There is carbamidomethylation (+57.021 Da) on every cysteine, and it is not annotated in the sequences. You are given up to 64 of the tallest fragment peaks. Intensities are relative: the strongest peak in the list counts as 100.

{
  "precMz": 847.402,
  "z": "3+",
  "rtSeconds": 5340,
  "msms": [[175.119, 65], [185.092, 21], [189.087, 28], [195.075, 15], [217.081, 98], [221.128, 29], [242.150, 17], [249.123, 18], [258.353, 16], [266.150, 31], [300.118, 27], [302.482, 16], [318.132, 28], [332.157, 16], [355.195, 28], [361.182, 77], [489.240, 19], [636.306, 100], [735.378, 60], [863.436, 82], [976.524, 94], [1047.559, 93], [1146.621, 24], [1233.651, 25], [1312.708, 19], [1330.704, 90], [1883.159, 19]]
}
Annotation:
| m/z | ion |
|---|---|
| 175.12 | y1 |
| 361.18 | y3 |
| 489.24 | y4 |
| 636.31 | y5 |
| 735.38 | y6 |
| 863.44 | y7 |
| 976.52 | y8 |
| 1047.56 | y9 |
| 1146.62 | y10 |
| 1233.65 | y11 |
| 1330.70 | y12 |
| 217.08 | b2 |
| 318.13 | b3 |
| 1312.71 | y12-H2O |
| 300.12 | b3-H2O |
| 189.09 | a2 |
| 185.09 | int(PS) |
| 221.13 | int(TF-CO) |
| 242.15 | int(IQ) |
| 249.12 | int(TF) |
| 355.20 | int(PSVA) |
Call: SETFTTADDNQPSVAIQVFQGER 0.99
Elemental formula: C108H166N30O41
Explained intensity: 90%
Cleavages seen: 13 of 22
Order not fixed by the main ion series: S1-E2, F4-Q11, G21-E22

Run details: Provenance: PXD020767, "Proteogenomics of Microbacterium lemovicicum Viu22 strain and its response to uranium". The sample comes from Microbacterium sp. LEw-1055. Peptides were generated by digestion with trypsin. Instrument of acquisition: Q Exactive HF.